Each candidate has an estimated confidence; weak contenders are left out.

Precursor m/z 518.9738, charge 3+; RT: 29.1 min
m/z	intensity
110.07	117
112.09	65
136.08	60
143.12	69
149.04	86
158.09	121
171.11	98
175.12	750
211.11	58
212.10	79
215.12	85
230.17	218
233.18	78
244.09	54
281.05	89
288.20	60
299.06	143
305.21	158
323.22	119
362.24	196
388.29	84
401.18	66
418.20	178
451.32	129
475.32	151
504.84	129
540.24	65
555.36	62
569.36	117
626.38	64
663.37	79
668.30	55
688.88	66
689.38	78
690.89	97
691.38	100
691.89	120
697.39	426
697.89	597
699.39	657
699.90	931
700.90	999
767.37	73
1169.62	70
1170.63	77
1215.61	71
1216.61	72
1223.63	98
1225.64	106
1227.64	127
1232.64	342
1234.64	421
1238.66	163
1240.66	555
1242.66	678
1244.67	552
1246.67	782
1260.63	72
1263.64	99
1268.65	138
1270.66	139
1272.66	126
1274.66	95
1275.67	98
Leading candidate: [TMTpro]-GITK[TMTpro]ENER [0.90]
Mods: a TMTpro tag on the N-terminus and a TMTpro tag on K4 | Elemental formula: C54[13C]14H117N15[15N]4O21 | Precursor error: -1.7 ppm | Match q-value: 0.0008 | Source protein: Protein phosphatase 1 regulatory subunit 12A (PPP1R12A, O14974) | Residues the ladder does not order: T3-K4
What each peak is:
175.12: y1
418.20: y3
362.24: b1
475.32: b2
504.84: b4++
569.36: b5++
626.38: b6++
158.09: y1-NH3
401.18: y3-NH3
112.09: immonium R-NH3
305.21: tag ion

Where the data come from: Source organism: Homo sapiens. For digestion, trypsin was used. Instrument used: Orbitrap Exploris 480. Fragmentation used: HCD.